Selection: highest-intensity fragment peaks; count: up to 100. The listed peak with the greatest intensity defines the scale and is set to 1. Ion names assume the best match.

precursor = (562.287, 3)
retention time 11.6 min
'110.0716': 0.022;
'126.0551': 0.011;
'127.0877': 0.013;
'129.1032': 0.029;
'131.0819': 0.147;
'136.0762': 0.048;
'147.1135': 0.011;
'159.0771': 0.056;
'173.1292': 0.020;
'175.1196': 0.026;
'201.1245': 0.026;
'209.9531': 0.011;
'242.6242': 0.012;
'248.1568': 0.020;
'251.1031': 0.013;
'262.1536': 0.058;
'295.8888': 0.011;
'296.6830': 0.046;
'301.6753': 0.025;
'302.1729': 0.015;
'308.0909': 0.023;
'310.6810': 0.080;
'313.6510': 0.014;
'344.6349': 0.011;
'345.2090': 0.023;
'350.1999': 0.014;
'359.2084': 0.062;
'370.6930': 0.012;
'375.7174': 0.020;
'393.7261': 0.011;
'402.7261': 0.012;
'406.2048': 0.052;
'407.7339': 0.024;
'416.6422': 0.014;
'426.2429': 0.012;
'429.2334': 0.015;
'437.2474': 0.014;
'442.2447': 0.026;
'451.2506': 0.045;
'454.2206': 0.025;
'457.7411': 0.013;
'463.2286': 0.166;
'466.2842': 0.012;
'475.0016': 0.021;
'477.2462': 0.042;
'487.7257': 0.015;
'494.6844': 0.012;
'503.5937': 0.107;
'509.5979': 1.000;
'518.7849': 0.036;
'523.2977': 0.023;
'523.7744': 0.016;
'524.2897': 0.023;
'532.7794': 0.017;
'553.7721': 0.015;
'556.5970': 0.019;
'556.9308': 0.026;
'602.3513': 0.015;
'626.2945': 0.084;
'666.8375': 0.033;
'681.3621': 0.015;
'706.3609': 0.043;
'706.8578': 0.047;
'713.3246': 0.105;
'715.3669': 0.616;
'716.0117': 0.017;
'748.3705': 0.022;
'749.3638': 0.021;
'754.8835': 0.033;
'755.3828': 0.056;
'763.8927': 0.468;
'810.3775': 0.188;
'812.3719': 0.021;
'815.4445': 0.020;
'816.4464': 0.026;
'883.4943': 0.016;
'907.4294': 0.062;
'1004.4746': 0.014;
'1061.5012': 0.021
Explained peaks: [(175.1196, "y1 +R"), (262.1536, "y2 +S"), (406.2048, "y4 +GS"), (463.2286, "y5 +G"), (626.2945, "y6 +Y"), (313.6510, "y6++"), (713.3246, "y7 +S"), (810.3775, "y8 +P"), (907.4294, "y9 +P"), (1004.4746, "y10 +P"), (1061.5012, "y11 +G"), (666.8375, "y13++ +TR(me)"), (715.3669, "y14++ +P"), (477.2462, "y14+++"), (763.8927, "y15++ +P"), (509.5979, "y15+++"), (159.0771, "b2 +SA"), (681.3621, "b7"), (706.3609, "y14-H2O++"), (706.8578, "y14-NH3++"), (754.8835, "y15-H2O++"), (755.3828, "y15-NH3++"), (429.2334, "b9-H2O++"), (131.0819, "a2"), (251.1031, "SY internal"), (523.2977, "PPTR(me)G internal"), (136.0762, "imm(Y)")]
Proposed sequence: SAPPTR(me)GPPPSYGGSSR 0.85
Modified residues: methylation on R6 | Chemical formula: C72H113N23O24 | Theoretical neutral mass: 1683.8329 Da | Backbone bonds with an ion: 13 of 16 | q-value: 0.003 | Taxon: Homo sapiens

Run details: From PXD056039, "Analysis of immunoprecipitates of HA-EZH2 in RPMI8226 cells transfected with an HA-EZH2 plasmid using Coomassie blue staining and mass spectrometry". The biological source of the sample is Homo sapiens. Experimental condition: strain: RPMI8226; material: myeloma cell line immunoprecipitate; genotype: transfected with HA-EZH2 plasmid; treatment: anti-HA immunoprecipitation (bait HA-EZH2); extract: anti-HA immunoprecipitate, SDS-PAGE gel band, trypsin digest. The enzyme used for digestion was trypsin. Mass spectrometer LTQ Orbitrap, fragmentation HCD.